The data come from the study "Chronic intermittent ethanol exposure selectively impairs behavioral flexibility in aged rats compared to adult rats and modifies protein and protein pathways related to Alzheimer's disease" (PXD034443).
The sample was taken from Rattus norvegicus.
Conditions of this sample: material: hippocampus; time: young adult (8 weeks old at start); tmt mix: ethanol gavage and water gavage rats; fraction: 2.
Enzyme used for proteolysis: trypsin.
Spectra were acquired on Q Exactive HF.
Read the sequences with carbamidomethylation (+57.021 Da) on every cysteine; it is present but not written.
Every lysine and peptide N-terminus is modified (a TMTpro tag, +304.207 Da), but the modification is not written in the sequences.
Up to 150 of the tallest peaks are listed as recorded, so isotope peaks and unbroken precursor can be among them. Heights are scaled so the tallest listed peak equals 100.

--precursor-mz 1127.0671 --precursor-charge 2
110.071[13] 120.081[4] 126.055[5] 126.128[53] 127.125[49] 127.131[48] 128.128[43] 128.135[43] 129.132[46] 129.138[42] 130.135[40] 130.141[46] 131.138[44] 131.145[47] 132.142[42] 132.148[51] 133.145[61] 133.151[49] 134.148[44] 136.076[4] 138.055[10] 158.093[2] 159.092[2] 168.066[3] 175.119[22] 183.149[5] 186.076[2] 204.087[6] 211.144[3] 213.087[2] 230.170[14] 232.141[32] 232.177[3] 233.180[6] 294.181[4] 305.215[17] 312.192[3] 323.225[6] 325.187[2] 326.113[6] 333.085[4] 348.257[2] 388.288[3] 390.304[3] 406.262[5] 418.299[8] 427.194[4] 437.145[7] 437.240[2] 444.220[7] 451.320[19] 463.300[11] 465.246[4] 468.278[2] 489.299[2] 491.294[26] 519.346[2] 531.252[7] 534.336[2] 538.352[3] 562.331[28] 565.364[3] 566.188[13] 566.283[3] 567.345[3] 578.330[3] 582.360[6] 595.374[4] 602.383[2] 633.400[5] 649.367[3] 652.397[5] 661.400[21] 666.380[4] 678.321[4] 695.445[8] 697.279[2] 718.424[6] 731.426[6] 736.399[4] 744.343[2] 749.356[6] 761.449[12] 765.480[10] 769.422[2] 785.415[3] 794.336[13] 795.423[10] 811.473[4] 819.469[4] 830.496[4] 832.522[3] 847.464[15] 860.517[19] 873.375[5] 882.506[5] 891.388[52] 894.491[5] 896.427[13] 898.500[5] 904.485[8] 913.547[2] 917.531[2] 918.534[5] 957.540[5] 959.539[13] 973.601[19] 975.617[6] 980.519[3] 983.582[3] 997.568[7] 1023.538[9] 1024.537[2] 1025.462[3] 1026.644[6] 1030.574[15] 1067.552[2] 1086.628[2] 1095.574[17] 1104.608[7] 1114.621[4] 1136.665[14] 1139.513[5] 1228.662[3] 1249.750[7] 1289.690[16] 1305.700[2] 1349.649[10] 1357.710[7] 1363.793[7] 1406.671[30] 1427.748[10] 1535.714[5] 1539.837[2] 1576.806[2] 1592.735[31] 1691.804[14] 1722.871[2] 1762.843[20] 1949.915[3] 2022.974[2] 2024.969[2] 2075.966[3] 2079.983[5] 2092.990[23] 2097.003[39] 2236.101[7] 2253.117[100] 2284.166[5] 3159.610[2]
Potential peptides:
- WAVGEGPLNEFAFSPDGR (almost certain)
Modifications: only the fixed ones | Formula: C97[13C]7H150N24[15N]2O30 | Monoisotopic mass: 2252.1187 Da | Bonds covered: 15 of 17 | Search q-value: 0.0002 | Precursor neutral mass: 2252.120 Da | Stretches of unproven order: P7-L8, P15-D16
Identified fragments:
  120.081 imm. F
  126.128 reporter
  127.125 reporter
  127.131 reporter
  128.128 reporter
  128.135 reporter
  129.132 reporter
  129.138 reporter
  130.135 reporter
  130.141 reporter
  131.138 reporter
  131.145 reporter
  132.142 reporter
  132.148 reporter
  133.145 reporter
  133.151 reporter
  134.148 reporter
  158.093 y1-NH3
  159.092 imm. W
  175.119 y1
  232.141 y2
  305.215 tag ion
  325.187 PLN internal
  427.194 y4-NH3
  444.220 y4
  463.300 a1
  491.294 b1
  531.252 y5
  534.336 a2
  562.331 b2
  633.400 a3
  661.400 b3
  678.321 y6
  718.424 b4
  749.356 y7
  819.469 a5
  847.464 b5
  896.427 y8
  904.485 b6
  1025.462 y9
  1086.628 a8
  1114.621 b8
  1139.513 y10
  1228.662 b9
  1349.649 y12
  1357.710 b10
  1406.671 y13
  1535.714 y14
  1592.735 y15
  1691.804 y16
  1722.871 b13
  1762.843 y17
  2253.117 precursor